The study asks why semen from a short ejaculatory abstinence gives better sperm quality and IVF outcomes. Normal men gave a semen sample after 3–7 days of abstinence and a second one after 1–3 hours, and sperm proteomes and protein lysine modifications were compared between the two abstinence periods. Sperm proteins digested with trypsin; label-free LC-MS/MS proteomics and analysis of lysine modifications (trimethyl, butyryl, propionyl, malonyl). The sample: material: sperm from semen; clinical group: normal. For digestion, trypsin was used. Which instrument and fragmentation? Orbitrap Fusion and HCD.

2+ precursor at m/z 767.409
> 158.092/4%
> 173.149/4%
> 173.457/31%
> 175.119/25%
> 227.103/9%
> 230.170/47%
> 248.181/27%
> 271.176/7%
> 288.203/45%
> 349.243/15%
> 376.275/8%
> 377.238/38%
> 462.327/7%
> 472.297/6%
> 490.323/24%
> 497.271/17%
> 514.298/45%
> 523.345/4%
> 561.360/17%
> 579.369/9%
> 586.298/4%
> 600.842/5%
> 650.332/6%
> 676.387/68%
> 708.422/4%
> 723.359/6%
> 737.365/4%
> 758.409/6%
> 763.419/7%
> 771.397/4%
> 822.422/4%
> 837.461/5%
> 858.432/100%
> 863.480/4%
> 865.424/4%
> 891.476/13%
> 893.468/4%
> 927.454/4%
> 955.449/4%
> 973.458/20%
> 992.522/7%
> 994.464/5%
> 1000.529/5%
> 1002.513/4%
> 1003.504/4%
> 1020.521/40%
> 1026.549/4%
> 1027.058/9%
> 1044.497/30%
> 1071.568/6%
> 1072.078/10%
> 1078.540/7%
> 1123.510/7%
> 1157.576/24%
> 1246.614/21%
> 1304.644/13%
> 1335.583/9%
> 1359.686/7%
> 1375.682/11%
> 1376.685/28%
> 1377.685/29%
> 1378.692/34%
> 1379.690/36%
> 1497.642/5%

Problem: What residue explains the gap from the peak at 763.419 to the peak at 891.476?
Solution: Here the gap is 128.057, a match for glutamine (Q) with its residue mass of 128.059.

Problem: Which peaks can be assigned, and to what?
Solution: 158.092 y1-NH3+; 175.119 y1+; 227.103 EP internal; 230.170 tag ion; 271.176 y2-NH3+; 288.203 y2+; 349.243 a1+; 377.238 b1+; 462.327 a2+; 490.323 b2+; 497.271 y4-NH3+; 514.298 y4+; 561.360 b3+; 676.387 b4+; 758.409 precursor-H2O++; 763.419 b5+; 771.397 y6+; 858.432 y7+; 863.480 a6+; 891.476 b6+; 955.449 y8-H2O+; 973.458 y8+; 992.522 a7+; 1002.513 b7-H2O+; 1020.521 b7+; 1044.497 y9+; 1157.576 y10+; 1246.614 b9+

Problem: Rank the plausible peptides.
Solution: [TMT6plex]-FIAN[Deamidated]SQEPEIR
Confidence: high
Also possible: none

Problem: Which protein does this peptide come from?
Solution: Protein MENT (MENT, Q9BUN1), residues 139 to 149.

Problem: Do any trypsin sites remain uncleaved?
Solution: It has none.